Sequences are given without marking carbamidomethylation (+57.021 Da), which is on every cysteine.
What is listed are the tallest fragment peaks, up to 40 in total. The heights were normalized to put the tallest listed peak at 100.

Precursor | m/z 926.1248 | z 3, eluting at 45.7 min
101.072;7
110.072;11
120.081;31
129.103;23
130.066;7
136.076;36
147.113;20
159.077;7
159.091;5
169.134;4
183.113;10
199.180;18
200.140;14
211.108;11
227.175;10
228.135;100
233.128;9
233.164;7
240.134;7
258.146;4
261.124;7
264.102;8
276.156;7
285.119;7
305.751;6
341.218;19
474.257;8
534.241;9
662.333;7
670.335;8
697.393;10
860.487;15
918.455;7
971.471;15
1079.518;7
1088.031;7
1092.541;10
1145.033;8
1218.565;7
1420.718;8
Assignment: LNIFDQSFYDLSLQTSEIKEEEK
P(correct): 90%
Elemental formula: C124H190N28O44
Monoisotopic mass: 2775.3491 Da
Share of listed intensity explained: 66%
Backbone bonds with an ion: 9 of 22
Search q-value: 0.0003
Protein match: Angiopoietin-related protein 3 (ANGPTL3, Q9Y5C1)
Taxon: Homo sapiens
Order not fixed by the main ion series: L1-N2, D5-L11, S12-Q14, T15-I18
Fragment assignments: 101.072 immonium Q, 120.081 immonium F, 129.103 y1-H2O, 130.066 y2-NH3(2+), 136.076 immonium Y, 147.113 y1, 200.140 a2, 211.108 b2-NH3, 228.135 b2, 258.146 y2-H2O, 276.156 y2, 341.218 b3, 534.241 y4, 662.333 y5, 971.471 y16-NH3(2+), 1092.541 y9, 1145.033 y19(2+), 1218.565 y20(2+), 1420.718 y12

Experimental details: The sample derives from Homo sapiens. Experimental condition: material: HDL from plasma; clinical group: hemodialysis, non-diabetic. Enzyme: trypsin. The instrument was Q Exactive.